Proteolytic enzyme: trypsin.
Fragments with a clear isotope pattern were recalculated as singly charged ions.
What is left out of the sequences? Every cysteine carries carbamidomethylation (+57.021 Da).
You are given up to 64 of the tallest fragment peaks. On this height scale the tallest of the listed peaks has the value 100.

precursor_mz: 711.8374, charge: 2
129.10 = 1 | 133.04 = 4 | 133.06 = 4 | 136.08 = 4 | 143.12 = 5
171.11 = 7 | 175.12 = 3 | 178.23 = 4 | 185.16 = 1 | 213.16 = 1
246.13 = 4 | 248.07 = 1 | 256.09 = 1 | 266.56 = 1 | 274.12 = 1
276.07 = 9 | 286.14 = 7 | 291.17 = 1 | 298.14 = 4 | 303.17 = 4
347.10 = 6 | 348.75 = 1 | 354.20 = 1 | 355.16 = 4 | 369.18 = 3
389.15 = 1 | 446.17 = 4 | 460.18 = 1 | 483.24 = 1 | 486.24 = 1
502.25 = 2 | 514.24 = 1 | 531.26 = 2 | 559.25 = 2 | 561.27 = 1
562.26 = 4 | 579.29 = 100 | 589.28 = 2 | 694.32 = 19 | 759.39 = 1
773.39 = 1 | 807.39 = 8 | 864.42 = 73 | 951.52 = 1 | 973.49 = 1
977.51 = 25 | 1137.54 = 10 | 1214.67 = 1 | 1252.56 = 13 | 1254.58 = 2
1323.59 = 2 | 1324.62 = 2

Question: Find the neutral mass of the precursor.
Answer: Result 1421.660 Da; calc: (m/z − 1.00728) × 2.

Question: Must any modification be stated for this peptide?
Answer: Negative.

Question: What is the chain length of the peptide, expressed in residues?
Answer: Length: 13 residues.

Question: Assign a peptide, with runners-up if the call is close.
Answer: VADCLGLDPSGYR, confident

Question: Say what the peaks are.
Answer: 579.29: y5, 864.42: y8, 977.51: y9, 694.32: y6, 1252.56: y11, 1137.54: y10, 276.07: internal DC, 807.39: y7, 171.11: b2, 286.14: b3, 347.10: internal ADC, 143.12: a2, 562.26: y5-NH3, 446.17: b4, 133.04: immonium C(cam), 136.08: immonium Y, 246.13: internal CL-CO, 175.12: y1, 531.26: a5, 1323.59: y12, 559.25: b5, 274.12: internal CL, 561.27: y5-H2O, 460.18: internal ADCL, 248.07: internal DC-CO

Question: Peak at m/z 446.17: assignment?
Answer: mz=446.17; ion=b4; description=the first 4 residues (VADC), charge 1+